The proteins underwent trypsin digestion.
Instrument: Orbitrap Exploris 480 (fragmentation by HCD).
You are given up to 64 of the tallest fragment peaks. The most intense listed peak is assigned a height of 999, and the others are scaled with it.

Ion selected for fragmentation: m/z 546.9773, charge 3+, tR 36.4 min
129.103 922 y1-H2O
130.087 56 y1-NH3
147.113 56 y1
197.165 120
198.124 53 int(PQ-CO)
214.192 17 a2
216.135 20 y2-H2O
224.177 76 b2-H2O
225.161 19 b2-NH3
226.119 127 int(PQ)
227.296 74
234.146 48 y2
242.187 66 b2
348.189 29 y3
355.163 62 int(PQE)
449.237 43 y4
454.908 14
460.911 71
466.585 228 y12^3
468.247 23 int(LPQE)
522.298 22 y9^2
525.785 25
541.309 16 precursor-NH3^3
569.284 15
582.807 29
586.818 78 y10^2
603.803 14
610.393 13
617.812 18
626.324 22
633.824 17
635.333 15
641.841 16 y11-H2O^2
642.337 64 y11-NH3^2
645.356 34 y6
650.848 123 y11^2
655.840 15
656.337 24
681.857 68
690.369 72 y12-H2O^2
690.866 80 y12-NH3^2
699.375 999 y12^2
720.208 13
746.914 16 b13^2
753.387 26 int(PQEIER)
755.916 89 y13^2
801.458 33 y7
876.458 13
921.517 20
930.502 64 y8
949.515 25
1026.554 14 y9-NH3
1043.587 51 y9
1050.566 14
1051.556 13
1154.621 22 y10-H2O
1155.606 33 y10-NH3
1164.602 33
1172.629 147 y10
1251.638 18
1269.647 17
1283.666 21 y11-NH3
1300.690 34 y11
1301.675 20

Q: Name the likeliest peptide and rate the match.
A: KLPQEIERPVTNSK
Assignment confidence: confident